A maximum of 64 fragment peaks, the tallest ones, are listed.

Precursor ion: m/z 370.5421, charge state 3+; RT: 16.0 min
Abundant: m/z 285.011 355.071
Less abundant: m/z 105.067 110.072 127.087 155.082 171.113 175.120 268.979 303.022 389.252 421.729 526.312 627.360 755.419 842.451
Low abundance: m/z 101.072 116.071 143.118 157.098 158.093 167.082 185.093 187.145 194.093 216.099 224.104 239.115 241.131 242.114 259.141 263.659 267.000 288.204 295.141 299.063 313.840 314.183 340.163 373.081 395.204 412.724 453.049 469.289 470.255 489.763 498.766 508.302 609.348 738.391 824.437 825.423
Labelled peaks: 101.072 (immonium Q), 110.072 (immonium H), 127.087 (GP-28 internal), 143.118 (a2), 155.082 (GP internal), 157.098 (PS-28 internal), 158.093 (y1-17), 167.082 (PS-18 internal), 171.113 (b2), 175.120 (y1), 185.093 (PS internal), 216.099 (SQ internal), 224.104 (GPS-18 internal), 239.115 (TH internal), 242.114 (GPS internal), 263.659 (y4^2), 288.204 (y2), 313.840 (y8^3), 314.183 (y5^2), 340.163 (THT internal), 389.252 (y3), 412.724 (y7-18^2), 421.729 (y7^2), 470.255 (y8^2), 489.763 (y9-18^2), 498.766 (y9^2), 508.302 (y4-18), 526.312 (y4), 609.348 (y5-18), 627.360 (y5), 738.391 (y6-17), 755.419 (y6), 824.437 (y7-18), 825.423 (y7-17), 842.451 (y7)
Peptide candidates: {"IGPSQTHTIR": "99%"}
Mods: none
Monoisotopic mass: 1108.5989 Da
Mass error: +5.0 ppm
Explained intensity: 63%
Bonds covered: 9 of 9
Protein: Proteoglycan 4 (PRG4, Q92954)
Measured neutral mass: 1108.604 Da
Termini: one end was not made by the enzyme
Residues whose order the peaks leave open: none

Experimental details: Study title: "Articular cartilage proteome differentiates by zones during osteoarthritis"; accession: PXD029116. This sample is of Homo sapiens origin. Conditions of this sample: material: articular cartilage; extract: superficial zone. Digest: trypsin. The peptides were measured on Q Exactive.